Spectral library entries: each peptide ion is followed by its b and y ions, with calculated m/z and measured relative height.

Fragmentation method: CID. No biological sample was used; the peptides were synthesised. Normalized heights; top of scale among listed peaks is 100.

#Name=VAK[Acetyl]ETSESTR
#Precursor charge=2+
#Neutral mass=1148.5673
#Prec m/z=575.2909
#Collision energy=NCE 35
mz           abundance    ion
======================================
171.113      1            b2+
175.119      1            y1+
276.167      3            y2+
341.218      39           b3+
363.199      15           y3+
437.711      5            b8++
470.261      18           b4+
490.238      100          y8++
492.241      10           y4+
525.757      21           y9++
579.273      2            y5+
658.341      2            b6+
680.321      43           y6+
787.383      4            b7+
809.364      63           y7+
874.415      4            b8+
975.463      1            b9+
979.469      12           y8+
1050.506     1            y9+

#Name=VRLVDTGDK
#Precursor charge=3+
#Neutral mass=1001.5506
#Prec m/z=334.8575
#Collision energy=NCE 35
mz           abundance    ion
======================================
210.608      50           y4++
234.668      62           b4++
256.177      12           b2+
268.122      50           y5++
292.182      88           b5++
319.161      75           y3+
342.706      50           b6++
369.261      62           b3+
420.209      100          y4+
452.248      38           y8++
468.329      62           b4+
535.236      100          y5+
583.356      25           b5+

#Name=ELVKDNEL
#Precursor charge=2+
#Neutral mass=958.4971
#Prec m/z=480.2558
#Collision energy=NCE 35
mz           abundance    ion
======================================
243.134      32           b2+
261.145      15           y2+
293.166      2            b5++
342.202      12           b3+
350.187      12           b6++
359.193      24           y6++
375.187      7            y3+
414.709      34           b7++
415.735      12           y7++
470.297      5            b4+
490.214      17           y4+
585.324      2            b5+
618.309      100          y5+
699.367      5            b6+
717.378      44           y6+
828.410      29           b7+
830.462      7            y7+

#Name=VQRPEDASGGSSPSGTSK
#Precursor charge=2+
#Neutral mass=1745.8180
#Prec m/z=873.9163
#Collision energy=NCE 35
mz           abundance    ion
======================================
335.193      2            y3+
384.235      11           b3+
392.214      1            y4+
479.246      3            y5+
499.239      2            b10++
576.299      29           y6+
610.331      16           b5+
633.776      1            y14++
663.331      12           y7+
725.358      100          b6+
750.363      6            y8+
760.353      1            y16++
796.395      9            b7+
800.864      7            b17++
807.384      9            y9+
883.427      5            b8+
940.448      6            b9+
951.438      6            y11+
997.470      5            b10+
1022.475     64           y12+
1084.502     16           b11+
1137.502     11           y13+
1171.534     38           b12+
1355.619     4            b14+
1363.597     12           y15+
1412.640     4            b15+
1513.688     6            b16+
1600.720     2            b17+

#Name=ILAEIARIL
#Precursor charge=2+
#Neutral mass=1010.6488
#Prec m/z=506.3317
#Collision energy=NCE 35
mz           abundance    ion
======================================
227.175      42           b2+
245.186      14           y2+
298.213      10           b3+
357.729      2            y6++
384.242      35           b7++
393.248      5            y7++
401.287      20           y3+
427.255      51           b4+
440.784      54           b8++
449.790      8            y8++
472.324      56           y4+
540.339      28           b5+
585.408      29           y5+
611.376      13           b6+
714.451      21           y6+
767.477      34           b7+
785.488      100          y7+
880.561      28           b8+
898.572      5            y8+

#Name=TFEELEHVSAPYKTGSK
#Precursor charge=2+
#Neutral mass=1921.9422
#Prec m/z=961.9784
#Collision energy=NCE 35
mz           abundance    ion
======================================
291.166      2            y3+
378.166      2            b3+
392.214      13           y4+
507.209      6            b4+
520.309      5            y5+
572.269      1            b10++
587.814      4            y11++
620.293      5            b5+
652.336      6            y12++
683.372      6            y6+
702.328      2            b12++
708.878      10           y13++
749.335      5            b6+
766.375      2            b13++
773.399      15           y14++
780.425      65           y7+
816.899      9            b14++
837.920      21           y15++
845.410      5            b15++
851.462      25           y8+
886.394      39           b7+
888.926      8            b16++
911.455      5            y16++
938.494      100          y9+
985.463      57           b8+
1037.563     36           y10+
1072.495     23           b9+
1143.532     34           b10+
1174.621     52           y11+
1240.584     1            b11+
1303.664     17           y12+
1403.648     9            b12+
1416.748     7            y13+
1531.743     11           b13+
1545.791     2            y14+
1689.812     1            b15+
1776.844     1            b16+

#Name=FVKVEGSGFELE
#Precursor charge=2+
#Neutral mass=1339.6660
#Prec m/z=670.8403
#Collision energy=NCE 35
mz           abundance    ion
======================================
247.144      13           b2+
261.145      31           y2+
375.239      11           b3+
390.187      8            y3+
474.307      25           b4+
476.250      2            b9++
537.255      6            y4+
540.772      24           b10++
547.772      22           y10++
594.277      13           y5+
597.306      100          y11++
603.350      63           b5+
660.372      12           b6+
681.309      4            y6+
738.330      59           y7+
747.404      28           b7+
804.425      8            b8+
867.373      26           y8+
951.493      31           b9+
966.441      59           y9+
1080.536     88           b10+
1094.536     75           y10+
1193.605     38           y11+

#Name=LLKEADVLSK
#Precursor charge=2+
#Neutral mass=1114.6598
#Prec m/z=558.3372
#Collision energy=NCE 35
mz           abundance    ion
======================================
227.175      5            b2+
234.145      6            y2+
347.229      4            y3+
355.270      3            b3+
445.253      100          y8++
446.297      28           y4+
484.313      11           b4+
485.284      3            b9++
501.795      17           y9++
632.361      20           y6+
670.377      20           b6+
761.404      55           y7+
769.445      4            b7+
882.529      7            b8+
889.499      41           y8+
969.562      5            b9+
1002.583     1            y9+

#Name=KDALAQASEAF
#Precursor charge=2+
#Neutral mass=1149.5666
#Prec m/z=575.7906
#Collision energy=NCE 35
mz           abundance    ion
======================================
166.086      8            y1+
237.123      22           y2+
244.129      5            b2+
314.177      1            b6++
315.166      5            b3+
349.695      1            b7++
366.166      5            y3+
393.211      2            b8++
428.250      31           b4+
453.198      20           y4+
457.733      15           b9++
493.251      100          b10++
499.287      44           b5+
524.235      29           y5+
627.346      48           b6+
652.294      29           y6+
698.383      41           b7+
723.331      28           y7+
785.415      17           b8+
836.415      4            y8+
907.452      2            y9+
914.458      53           b9+
985.495      83           b10+

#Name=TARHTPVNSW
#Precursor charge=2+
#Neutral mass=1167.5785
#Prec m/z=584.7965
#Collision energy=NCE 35
mz           abundance    ion
======================================
205.097      4            y1+
292.129      11           y2+
329.193      6            b3+
382.214      7            b7++
406.172      8            y3+
439.236      32           b8++
466.252      14           b4+
482.752      54           b9++
498.754      4            y8++
534.273      3            y9++
567.300      100          b5+
602.293      56           y5+
703.341      10           y6+
763.421      31           b7+
840.400      4            y7+
877.464      15           b8+
964.496      3            b9+